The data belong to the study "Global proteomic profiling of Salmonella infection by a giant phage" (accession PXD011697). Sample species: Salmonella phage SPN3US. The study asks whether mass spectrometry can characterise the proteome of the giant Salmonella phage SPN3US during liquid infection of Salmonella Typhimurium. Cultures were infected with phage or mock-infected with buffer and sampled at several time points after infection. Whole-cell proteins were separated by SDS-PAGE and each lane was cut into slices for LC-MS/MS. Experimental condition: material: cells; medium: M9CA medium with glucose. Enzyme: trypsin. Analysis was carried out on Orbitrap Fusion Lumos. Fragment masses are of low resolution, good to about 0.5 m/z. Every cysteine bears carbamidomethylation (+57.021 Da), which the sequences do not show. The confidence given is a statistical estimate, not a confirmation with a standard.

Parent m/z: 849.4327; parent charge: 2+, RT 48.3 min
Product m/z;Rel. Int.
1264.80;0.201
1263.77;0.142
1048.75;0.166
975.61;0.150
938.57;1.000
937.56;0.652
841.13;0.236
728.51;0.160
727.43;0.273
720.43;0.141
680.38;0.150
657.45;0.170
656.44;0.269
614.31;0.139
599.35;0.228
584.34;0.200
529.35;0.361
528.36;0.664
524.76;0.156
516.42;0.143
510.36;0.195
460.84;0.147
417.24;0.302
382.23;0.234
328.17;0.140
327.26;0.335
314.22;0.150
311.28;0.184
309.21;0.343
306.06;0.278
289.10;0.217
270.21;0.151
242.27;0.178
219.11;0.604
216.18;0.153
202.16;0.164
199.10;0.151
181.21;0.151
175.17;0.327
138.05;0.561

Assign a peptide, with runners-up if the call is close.
AM[+15.9949]SEPTQPLAGAPAAAAK
How sure: near certain

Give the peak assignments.
528.36 → y6
599.35 → y7
656.44 → y8
727.43 → y9
937.56 → y11
1263.77 → y14
219.11 → b2
306.06 → b3
510.36 → y6-H2O
417.24 → b4-H2O
289.10 → y3 or b3-NH3
728.51 → y9 isotope

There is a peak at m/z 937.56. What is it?
The ion at m/z 937.56 is y11, corresponding to the last 11 residues (PLAGAPAAAAK), charge 1+.